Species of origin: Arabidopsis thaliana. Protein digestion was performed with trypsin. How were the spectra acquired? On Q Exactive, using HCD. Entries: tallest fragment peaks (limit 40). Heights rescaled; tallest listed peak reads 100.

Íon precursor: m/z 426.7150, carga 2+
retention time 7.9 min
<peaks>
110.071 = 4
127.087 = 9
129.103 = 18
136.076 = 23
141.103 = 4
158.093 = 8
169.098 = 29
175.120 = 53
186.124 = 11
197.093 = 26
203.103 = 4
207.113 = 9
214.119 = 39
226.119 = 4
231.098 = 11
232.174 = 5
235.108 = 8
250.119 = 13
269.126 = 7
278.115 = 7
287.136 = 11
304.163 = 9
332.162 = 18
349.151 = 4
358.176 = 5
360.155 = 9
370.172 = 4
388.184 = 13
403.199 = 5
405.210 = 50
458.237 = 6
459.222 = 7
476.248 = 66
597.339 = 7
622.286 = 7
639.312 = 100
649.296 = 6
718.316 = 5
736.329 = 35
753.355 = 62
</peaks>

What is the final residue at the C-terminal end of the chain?
Residue: arginine (R).

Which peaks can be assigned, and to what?
175.120 [y1 +R], 304.163 [y2 +E], 405.210 [y3 +T], 476.248 [y4 +A], 639.312 [y5 +Y], 753.355 [y6 +N], 214.119 [b2 +VN], 158.093 [y1-NH3], 287.136 [y2-NH3], 388.184 [y3-NH3], 458.237 [y4-H2O], 459.222 [y4-NH3], 622.286 [y5-NH3], 736.329 [y6-NH3], 197.093 [b2-NH3], 360.155 [b3-NH3], 186.124 [a2], 203.103 [TE-CO internal], 207.113 [YA-CO internal], 231.098 [TE internal], 235.108 [YA internal], 250.119 [NY-CO internal], 278.115 [NY internal], 349.151 [NYA internal], 136.076 [imm. Y]

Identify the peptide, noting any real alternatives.
VNYATER (prob. 99%)

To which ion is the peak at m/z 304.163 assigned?
The ion y2 accounts for m/z 304.163: the last 2 residues (ER), charge 1+.

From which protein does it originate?
Glycine-rich RNA-binding protein 5, mitochondrial (RBG5, Q9C909), residues 106 to 112; number of other genes with the same peptide: 4.

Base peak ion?
The ion observed at m/z 639.312 is y5. It represents the last 5 residues (YATER), charge 1+.

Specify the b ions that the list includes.
b2.